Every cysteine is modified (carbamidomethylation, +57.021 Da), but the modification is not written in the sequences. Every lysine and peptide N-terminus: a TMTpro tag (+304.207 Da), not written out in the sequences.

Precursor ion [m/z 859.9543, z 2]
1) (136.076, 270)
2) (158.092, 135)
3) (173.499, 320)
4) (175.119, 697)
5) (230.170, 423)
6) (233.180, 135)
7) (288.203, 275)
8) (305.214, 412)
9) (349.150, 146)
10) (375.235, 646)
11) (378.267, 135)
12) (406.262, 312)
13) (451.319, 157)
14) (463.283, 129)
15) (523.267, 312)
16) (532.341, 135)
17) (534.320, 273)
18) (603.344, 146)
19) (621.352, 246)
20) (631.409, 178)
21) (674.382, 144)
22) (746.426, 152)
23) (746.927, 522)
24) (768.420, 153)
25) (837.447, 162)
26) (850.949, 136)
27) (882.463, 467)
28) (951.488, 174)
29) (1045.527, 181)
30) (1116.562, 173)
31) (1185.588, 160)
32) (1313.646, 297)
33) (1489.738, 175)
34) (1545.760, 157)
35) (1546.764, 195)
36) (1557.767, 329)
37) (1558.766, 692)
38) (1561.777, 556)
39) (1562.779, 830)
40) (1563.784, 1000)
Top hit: TGASFNYAVESIR
Conf.: 0.99
Could also be: none close
Theoretical neutral mass: 1717.8960 Da; Mass error: -1.1 ppm; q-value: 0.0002; Organism: Rattus norvegicus; Order not fixed by the main ion series: V9-E10
Peaks accounted for:
136.08 → immonium Y
158.09 → y1-NH3
175.12 → y1
288.20 → y2
305.21 → intact tag
349.15 → internal-SFN
375.24 → y3
378.27 → a1
406.26 → b1
463.28 → b2
534.32 → b3
603.34 → y5
621.35 → b4
674.38 → y6
768.42 → b5
837.45 → y7
850.95 → parent-H2O 2+
882.46 → b6
951.49 → y8
1045.53 → b7
1116.56 → b8
1185.59 → y10
1313.65 → y12

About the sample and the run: organism=Rattus norvegicus. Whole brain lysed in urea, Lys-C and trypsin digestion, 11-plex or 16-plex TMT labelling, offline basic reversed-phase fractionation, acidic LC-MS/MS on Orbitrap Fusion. Conditions of this sample: material: whole brain. The proteins had been digested by trypsin. Mass spectrometer: Orbitrap Fusion. Fragmentation method: HCD.